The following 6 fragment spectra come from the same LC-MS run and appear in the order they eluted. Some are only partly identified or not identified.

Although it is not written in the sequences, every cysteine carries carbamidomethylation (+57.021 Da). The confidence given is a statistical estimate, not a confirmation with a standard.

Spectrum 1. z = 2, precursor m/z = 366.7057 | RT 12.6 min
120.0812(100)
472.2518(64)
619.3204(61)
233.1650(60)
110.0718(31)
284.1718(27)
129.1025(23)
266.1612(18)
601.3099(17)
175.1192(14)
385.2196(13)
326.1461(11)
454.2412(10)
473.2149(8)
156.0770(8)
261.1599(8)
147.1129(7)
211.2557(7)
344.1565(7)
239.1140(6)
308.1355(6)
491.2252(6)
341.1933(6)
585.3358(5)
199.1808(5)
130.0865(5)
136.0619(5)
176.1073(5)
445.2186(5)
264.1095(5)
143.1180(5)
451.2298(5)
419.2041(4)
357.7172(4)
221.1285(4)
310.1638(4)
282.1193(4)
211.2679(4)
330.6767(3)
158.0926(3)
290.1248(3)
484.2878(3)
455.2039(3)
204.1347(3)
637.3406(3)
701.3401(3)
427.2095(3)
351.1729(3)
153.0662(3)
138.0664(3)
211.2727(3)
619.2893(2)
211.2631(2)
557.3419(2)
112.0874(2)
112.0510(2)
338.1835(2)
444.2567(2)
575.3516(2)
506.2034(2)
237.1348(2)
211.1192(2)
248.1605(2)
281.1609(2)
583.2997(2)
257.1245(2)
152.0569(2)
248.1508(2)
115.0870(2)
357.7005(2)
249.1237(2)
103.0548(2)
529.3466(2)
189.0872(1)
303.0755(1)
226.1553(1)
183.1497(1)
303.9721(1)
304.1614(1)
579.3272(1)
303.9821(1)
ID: unknown

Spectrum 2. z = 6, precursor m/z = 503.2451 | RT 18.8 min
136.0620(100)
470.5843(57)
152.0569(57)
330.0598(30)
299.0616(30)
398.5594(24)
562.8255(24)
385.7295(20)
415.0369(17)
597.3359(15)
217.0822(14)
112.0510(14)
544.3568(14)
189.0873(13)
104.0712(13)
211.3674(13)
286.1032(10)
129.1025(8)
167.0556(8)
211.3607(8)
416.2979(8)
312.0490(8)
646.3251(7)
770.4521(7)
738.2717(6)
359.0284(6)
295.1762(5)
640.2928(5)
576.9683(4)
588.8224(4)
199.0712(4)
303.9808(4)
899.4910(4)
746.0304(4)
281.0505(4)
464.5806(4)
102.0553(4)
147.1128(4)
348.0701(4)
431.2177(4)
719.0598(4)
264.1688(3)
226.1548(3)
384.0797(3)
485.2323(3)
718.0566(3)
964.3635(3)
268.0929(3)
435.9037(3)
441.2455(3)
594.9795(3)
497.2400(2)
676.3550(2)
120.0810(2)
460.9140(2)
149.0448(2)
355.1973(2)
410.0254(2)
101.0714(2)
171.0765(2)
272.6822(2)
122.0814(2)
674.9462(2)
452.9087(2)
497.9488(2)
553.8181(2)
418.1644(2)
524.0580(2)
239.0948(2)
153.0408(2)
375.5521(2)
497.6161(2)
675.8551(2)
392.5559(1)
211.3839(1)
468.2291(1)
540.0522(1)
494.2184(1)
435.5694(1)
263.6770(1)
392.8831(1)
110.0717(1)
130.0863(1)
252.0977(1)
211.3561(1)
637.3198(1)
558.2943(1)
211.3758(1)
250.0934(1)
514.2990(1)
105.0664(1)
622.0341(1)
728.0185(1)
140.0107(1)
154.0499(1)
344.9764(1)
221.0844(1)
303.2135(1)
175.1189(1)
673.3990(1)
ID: unknown

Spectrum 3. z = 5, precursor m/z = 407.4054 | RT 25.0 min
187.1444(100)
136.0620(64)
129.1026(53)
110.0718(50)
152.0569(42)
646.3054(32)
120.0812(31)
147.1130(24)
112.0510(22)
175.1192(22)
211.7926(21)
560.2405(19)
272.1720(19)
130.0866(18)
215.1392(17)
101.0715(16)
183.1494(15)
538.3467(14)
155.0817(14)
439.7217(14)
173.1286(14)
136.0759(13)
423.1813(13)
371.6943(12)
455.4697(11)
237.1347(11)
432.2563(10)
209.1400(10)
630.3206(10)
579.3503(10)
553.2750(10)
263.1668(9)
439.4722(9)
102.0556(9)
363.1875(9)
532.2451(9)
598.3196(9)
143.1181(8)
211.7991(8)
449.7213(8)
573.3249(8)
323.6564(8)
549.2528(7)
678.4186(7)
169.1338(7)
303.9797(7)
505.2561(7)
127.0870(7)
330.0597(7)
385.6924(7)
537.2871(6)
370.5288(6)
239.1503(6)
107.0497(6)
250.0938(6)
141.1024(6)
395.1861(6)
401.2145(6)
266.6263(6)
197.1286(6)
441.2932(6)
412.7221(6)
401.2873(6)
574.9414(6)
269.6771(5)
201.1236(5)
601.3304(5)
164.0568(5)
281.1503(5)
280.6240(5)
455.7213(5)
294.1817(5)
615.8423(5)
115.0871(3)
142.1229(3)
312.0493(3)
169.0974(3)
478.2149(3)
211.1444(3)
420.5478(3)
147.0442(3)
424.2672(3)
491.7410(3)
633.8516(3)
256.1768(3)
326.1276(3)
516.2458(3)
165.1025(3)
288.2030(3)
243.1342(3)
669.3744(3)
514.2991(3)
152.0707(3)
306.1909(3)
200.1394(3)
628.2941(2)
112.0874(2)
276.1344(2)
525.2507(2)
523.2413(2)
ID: TLPGMHHPIQM[+15.9949]KPADSEK (confidence 0.90)
Peak assignments:
101.0715 immonium Q
102.0556 immonium E
110.0718 immonium H
129.1026 y1-H2O
130.0866 y1-NH3
147.1130 y1
187.1444 a2
197.1286 b2-H2O
215.1392 b2
294.1817 b3-H2O
323.6564 y6++
326.1276 internal-GMH
363.1875 y3
420.5478 y11+++
423.1813 internal-PGMH
478.2149 y4
516.2458 y9-H2O++
525.2507 y9++
549.2528 y5
560.2405 internal-PGMHH
598.3196 y11-CH4SO++
628.2941 y6-H2O
630.3206 y11++
646.3054 y6

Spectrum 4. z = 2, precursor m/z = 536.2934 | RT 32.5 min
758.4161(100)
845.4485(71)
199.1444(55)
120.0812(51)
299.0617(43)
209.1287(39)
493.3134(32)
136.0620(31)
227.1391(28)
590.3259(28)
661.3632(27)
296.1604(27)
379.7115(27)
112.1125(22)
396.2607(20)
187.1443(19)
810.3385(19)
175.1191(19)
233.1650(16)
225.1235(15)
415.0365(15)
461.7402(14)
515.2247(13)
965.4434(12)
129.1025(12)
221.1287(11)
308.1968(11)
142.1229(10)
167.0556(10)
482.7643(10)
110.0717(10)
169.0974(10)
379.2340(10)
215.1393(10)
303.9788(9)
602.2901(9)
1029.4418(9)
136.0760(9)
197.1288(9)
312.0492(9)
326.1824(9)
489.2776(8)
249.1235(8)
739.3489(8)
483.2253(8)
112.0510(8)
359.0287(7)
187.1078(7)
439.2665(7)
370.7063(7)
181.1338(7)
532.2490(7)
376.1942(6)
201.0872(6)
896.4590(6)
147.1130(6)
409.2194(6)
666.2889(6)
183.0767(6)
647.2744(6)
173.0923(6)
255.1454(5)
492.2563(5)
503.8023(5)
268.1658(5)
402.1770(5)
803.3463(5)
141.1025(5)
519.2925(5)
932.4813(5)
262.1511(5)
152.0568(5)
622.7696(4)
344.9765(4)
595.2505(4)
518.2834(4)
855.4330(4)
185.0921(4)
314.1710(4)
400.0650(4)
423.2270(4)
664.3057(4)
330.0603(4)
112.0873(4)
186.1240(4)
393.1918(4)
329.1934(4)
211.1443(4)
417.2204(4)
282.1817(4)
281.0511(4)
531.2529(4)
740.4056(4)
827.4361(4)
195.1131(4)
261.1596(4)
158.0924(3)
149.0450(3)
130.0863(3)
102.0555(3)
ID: unknown

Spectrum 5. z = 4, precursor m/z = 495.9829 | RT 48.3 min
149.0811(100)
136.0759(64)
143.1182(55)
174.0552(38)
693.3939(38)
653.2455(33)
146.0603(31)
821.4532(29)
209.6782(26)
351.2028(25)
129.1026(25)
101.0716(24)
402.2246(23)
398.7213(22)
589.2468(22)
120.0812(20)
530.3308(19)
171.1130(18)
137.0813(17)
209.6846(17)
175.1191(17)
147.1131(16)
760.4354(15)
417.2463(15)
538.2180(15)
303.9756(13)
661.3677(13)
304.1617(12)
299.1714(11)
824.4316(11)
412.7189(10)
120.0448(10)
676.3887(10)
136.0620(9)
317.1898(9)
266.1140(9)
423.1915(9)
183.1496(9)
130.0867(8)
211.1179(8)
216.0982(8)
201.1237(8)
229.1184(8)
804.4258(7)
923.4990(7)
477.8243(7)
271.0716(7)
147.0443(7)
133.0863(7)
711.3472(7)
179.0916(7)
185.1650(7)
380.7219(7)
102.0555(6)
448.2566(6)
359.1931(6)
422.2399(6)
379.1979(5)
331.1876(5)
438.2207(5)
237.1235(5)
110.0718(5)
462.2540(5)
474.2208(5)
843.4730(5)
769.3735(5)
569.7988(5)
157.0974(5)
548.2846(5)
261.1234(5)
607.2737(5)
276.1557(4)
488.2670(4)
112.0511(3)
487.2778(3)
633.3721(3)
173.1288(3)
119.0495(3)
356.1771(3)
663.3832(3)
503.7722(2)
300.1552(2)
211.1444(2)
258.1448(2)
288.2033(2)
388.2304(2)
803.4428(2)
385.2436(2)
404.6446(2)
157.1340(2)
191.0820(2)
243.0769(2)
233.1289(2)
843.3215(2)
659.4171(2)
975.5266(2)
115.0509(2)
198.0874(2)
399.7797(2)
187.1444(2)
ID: unidentified

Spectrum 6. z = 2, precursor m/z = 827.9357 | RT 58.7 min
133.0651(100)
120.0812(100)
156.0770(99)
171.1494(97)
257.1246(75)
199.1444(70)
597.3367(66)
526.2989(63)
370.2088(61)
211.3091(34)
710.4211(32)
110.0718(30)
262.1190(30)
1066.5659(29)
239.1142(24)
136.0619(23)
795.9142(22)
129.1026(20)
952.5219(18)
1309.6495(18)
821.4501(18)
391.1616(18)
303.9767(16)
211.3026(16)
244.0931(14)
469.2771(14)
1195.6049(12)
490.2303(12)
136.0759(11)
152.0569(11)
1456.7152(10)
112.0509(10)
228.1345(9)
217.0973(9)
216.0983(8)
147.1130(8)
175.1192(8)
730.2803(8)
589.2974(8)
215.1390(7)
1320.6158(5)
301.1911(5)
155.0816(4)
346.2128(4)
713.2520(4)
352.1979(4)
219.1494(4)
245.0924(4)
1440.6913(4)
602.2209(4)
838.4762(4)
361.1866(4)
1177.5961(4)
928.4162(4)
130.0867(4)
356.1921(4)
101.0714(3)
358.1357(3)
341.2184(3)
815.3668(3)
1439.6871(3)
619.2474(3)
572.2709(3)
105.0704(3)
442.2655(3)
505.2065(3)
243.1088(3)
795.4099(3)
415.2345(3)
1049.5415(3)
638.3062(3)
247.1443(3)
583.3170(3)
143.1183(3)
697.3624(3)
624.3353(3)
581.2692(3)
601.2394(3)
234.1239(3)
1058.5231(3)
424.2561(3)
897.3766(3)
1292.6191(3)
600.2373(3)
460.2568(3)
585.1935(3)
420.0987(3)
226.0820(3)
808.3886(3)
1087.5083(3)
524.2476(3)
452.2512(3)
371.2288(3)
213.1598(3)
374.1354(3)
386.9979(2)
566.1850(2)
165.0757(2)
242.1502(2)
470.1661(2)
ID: unassigned

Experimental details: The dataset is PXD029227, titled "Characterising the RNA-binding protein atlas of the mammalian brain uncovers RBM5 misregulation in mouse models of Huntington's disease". The sample derives from Mus musculus. Enzymatic digestion was performed using trypsin. The data were collected using HCD fragmentation.